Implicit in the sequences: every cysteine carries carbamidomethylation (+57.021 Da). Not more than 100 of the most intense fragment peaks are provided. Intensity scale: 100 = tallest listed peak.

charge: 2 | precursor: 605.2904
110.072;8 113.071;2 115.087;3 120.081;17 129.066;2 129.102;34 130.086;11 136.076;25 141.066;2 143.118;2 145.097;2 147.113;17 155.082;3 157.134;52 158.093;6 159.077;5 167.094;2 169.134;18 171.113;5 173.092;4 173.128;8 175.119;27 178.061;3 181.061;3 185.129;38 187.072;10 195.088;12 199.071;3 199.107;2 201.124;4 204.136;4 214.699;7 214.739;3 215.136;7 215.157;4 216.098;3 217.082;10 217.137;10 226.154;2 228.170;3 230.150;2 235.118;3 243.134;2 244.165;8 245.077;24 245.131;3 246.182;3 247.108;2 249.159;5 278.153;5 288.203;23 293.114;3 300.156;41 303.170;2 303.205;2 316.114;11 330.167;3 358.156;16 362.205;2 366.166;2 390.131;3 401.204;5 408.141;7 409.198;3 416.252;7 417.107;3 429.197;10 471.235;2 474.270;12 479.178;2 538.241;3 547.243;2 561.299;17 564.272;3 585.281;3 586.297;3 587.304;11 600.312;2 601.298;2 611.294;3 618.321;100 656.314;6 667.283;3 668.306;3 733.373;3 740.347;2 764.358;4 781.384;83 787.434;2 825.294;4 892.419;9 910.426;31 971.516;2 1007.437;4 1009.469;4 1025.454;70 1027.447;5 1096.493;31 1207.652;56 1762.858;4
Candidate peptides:
  LADEYGSGELR: 99%
Molecular formula: C51H80N14O20
Theoretical neutral mass: 1208.5673 Da
Matched intensity: 62%
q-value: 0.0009
Precursor neutral mass: 1208.566 Da
Peak identities: 136.076 [Imm-Y]; 157.134 [a2+]; 158.093 [y1-NH3+]; 159.077 [int. AD-CO]; 175.119 [y1+]; 185.129 [b2+]; 187.072 [int. AD]; 217.082 [int. DE-CO]; 243.134 [int. EL]; 245.077 [int. DE]; 288.203 [y2+]; 293.114 [int. EY]; 300.156 [b3+]; 316.114 [int. ADE]; 390.131 [int. DEY-H2O]; 401.204 [a4+]; 408.141 [int. DEY]; 429.197 [b4+]; 474.270 [y4+]; 479.178 [int. ADEY]; 561.299 [y5+]; 600.312 [y6-H2O+]; 601.298 [y6-NH3+]; 618.321 [y6+]; 764.358 [y7-NH3+]; 781.384 [y7+]; 892.419 [y8-H2O+]; 910.426 [y8+]; 1007.437 [y9-H2O+]; 1025.454 [y9+]; 1096.493 [y10+]

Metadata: Sample from Brachypodium distachyon. Sample conditions: material: leaf; health: healthy; extract: co-immunoprecipitation eluate, in-gel trypsin digest. The proteins had been digested by trypsin. Mass spectrometer used: Q Exactive HF. Charge deconvolution was applied to those fragments whose charge was readable.